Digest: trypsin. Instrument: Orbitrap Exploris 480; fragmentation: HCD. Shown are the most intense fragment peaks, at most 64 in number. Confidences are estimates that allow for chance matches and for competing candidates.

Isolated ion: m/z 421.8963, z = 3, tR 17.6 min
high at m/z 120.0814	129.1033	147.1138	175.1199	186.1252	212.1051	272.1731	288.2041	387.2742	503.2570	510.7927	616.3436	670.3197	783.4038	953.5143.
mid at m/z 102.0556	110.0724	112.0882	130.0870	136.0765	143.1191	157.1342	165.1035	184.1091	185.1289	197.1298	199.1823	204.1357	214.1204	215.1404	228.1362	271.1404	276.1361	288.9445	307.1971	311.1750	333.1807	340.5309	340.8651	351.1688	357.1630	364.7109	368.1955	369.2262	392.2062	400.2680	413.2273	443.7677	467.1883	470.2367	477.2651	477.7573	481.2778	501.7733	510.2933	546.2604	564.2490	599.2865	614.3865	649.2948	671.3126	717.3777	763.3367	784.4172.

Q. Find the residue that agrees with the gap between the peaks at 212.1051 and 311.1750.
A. Between the peaks lies a gap of 99.0699, matching valine (V), for which the residue mass is 99.0684.

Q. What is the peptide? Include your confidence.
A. PNVGILAEHEGK [very strong]

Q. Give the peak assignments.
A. 102.0556 imm. E, 110.0724 imm. H, 129.1033 y1-H2O, 130.0870 y1-NH3, 147.1138 y1, 184.1091 a2, 186.1252 y2-H2O, 204.1357 y2, 212.1051 b2, 271.1404 internal NVG, 311.1750 b3, 333.1807 y3, 351.1688 b4-NH3, 368.1955 b4, 392.2062 y7++, 467.1883 internal AEHE, 470.2367 y4, 477.2651 y9++, 481.2778 b5, 599.2865 y5, 670.3197 y6, 783.4038 y7, 953.5143 y9

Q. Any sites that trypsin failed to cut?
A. None were missed.

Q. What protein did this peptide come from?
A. Pyridoxal 5'-phosphate synthase subunit PdxT (pdxT, A0A8S0XUY0), residues 137 to 148.

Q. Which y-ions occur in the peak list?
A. y1, y2, y3, y4, y5, y6, y7 and y9.

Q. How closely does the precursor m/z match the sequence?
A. The mass error is +4.1 ppm, as the calculated m/z is 421.8946.